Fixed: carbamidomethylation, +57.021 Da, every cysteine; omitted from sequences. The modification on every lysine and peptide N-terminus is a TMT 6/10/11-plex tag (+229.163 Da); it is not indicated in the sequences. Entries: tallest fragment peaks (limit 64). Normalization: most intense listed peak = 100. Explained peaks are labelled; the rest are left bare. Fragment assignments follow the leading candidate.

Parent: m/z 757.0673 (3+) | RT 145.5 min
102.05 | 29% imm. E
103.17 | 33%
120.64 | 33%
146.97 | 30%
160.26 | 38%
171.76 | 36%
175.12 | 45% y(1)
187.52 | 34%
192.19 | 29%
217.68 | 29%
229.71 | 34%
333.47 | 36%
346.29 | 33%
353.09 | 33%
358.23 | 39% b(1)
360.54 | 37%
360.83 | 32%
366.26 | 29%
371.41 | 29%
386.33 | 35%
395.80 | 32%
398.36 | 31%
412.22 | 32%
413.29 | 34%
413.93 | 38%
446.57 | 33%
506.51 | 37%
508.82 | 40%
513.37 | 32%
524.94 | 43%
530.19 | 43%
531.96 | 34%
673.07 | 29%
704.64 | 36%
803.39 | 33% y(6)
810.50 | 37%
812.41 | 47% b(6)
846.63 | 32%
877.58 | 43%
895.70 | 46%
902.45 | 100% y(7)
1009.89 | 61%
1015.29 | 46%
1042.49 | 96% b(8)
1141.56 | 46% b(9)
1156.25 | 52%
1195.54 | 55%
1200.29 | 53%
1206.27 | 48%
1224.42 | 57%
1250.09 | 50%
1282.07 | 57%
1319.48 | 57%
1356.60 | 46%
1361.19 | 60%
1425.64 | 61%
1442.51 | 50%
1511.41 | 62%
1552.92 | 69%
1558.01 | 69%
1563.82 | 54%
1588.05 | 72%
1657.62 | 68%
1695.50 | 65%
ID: QPGNADTEVLIVEEQEIR, probability 0.90
Mods: only the fixed ones; Elemental formula: C94[13C]4H162N25[15N]O35; Precursor mass error: +0.0 ppm; Explained intensity: 15%; Source protein: Amine sulfotransferase (MGAL_10B017526, A0A8B6EVB8); Protein positions: 25-42; Organism: Mytilus galloprovincialis; Neutral mass: 2268.180 Da; Order not fixed by the main ion series: P2-D6, T7-E8, E13-I17

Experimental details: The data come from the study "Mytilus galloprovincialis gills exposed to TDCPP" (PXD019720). organism=Mytilus galloprovincialis. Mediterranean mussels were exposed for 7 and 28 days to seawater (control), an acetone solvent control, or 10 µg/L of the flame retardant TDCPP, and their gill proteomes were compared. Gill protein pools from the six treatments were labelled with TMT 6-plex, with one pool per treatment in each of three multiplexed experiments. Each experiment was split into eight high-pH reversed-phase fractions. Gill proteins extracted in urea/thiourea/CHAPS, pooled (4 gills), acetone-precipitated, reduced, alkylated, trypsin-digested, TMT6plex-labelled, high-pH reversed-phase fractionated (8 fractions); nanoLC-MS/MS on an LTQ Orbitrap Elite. The sample: run type: fraction series; material: gills; mixed conditions: control, solvent control (acetone) and TDCPP 10 µg/L at 7 and 28 days; extract: high pH reversed-phase peptide fraction; fraction: fraction 1. Protease: trypsin. Spectra were acquired on LTQ Orbitrap Elite.